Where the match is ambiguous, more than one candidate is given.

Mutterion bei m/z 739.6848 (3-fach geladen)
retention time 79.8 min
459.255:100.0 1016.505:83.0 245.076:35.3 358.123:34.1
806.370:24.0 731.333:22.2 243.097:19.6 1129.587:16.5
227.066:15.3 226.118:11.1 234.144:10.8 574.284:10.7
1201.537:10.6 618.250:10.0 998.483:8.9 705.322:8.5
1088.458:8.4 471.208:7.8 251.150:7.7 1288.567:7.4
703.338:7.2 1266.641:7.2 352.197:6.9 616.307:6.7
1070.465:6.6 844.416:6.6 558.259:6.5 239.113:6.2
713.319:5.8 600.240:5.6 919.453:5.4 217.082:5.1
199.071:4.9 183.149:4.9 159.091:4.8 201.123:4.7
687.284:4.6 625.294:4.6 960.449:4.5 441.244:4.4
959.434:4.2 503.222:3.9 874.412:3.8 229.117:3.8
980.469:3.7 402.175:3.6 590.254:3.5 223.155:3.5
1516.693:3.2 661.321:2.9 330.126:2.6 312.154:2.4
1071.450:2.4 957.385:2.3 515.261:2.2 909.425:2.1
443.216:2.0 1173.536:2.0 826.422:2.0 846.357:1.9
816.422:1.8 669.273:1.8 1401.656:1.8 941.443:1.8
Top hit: [Acetyl]-AEDLDTYTHLPLTMDPQSK
Confidence: 0.99
Theoretical neutral mass: 2216.0307 Da
Precursor mass error: +0.8 ppm
Intensity explained: 77%
Residues whose order the peaks leave open: A1-E2, D5-T6, Y7-T8, P16-Q17, S18-K19
Peak identities:
459.255:100.0(y(4)) 1016.505:83.0(y(9)) 245.076:35.3(int(ED)) 358.123:34.1(b(3))
806.370:24.0(y(7)) 731.333:22.2(none) 243.097:19.6(b(2)) 1129.587:16.5(y(10))
227.066:15.3(int(ED-H2O)) 226.118:11.1(int(PQ)) 234.144:10.8(y(2)) 574.284:10.7(y(5))
1201.537:10.6(b(10)) 618.250:10.0(none) 998.483:8.9(none) 705.322:8.5(y(6))
1088.458:8.4(b(9)) 471.208:7.8(b(4)) 251.150:7.7(int(HL)) 1288.567:7.4(none)
703.338:7.2(none) 1266.641:7.2(y(11)) 352.197:6.9(int(THL)) 616.307:6.7(none)
1070.465:6.6(none) 844.416:6.6(none) 558.259:6.5(int(PLTMD)) 239.113:6.2(int(TH))
713.319:5.8(none) 600.240:5.6(none) 919.453:5.4(y(8)) 217.082:5.1(int(DT))
199.071:4.9(int(DT-H2O)) 183.149:4.9(none) 159.091:4.8(none) 201.123:4.7(int(DL-CO))
687.284:4.6(b(6)) 625.294:4.6(none) 960.449:4.5(none) 441.244:4.4(y(4)-H2O)
959.434:4.2(none) 503.222:3.9(int(TYTH)) 874.412:3.8(none) 229.117:3.8(int(DL))
980.469:3.7(none) 402.175:3.6(int(YTH)) 590.254:3.5(none) 223.155:3.5(int(HL-CO))
1516.693:3.2(none) 661.321:2.9(none) 330.126:2.6(a(3)) 312.154:2.4(none)
1071.450:2.4(none) 957.385:2.3(none) 515.261:2.2(int(YTHL)) 909.425:2.1(none)
443.216:2.0(a(4)) 1173.536:2.0(a(10)) 826.422:2.0(none) 846.357:1.9(none)
816.422:1.8(none) 669.273:1.8(b(6)-H2O) 1401.656:1.8(none) 941.443:1.8(none)

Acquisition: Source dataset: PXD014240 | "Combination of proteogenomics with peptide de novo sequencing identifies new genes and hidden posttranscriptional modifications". Species: Sordaria macrospora. Sample conditions: strain: R19027 (wild type); genotype: wild type; genome: PRJNA391581; material: mycelium; time: 7 days; medium: BMM liquid medium; method: trypsin digestion, pH 8. The protein sample was treated with trypsin for digestion.